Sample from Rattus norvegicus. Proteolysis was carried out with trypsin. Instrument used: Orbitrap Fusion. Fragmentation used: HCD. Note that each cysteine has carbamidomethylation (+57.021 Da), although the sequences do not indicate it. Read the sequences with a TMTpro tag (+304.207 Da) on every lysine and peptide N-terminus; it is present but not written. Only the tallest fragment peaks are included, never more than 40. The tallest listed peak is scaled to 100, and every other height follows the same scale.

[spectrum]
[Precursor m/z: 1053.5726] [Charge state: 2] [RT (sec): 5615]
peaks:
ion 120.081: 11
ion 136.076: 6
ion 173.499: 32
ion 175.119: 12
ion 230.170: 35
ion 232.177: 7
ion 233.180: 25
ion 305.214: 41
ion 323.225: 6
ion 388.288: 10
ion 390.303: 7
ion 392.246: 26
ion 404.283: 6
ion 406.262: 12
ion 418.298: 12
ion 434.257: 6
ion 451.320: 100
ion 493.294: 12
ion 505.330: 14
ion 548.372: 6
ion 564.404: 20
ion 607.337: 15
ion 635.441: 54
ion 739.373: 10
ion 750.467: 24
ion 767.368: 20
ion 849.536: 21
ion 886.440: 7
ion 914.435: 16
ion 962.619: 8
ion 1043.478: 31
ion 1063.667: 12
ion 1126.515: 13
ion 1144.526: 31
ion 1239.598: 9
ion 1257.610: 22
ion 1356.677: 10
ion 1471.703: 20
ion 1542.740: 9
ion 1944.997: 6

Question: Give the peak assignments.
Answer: 120.08 [F immonium] | 305.21 [cleaved tag] | 392.25 [b1] | 451.32 [y1] | 493.29 [b2] | 564.40 [y2] | 607.34 [b3] | 635.44 [y3] | 739.37 [a4] | 750.47 [y4] | 767.37 [b4] | 849.54 [y5] | 886.44 [a5] | 914.44 [b5] | 962.62 [y6] | 1043.48 [b6] | 1063.67 [y7] | 1126.52 [b7-H2O] | 1144.53 [b7] | 1239.60 [b8-H2O] | 1257.61 [b8] | 1356.68 [b9] | 1471.70 [b10] | 1542.74 [b11]

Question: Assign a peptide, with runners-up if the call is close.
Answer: STNCFETIVDAIK [0.99]

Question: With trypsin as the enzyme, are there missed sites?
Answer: Zero missed sites.

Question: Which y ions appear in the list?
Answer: y1, y2, y3, y4, y5, y6 and y7.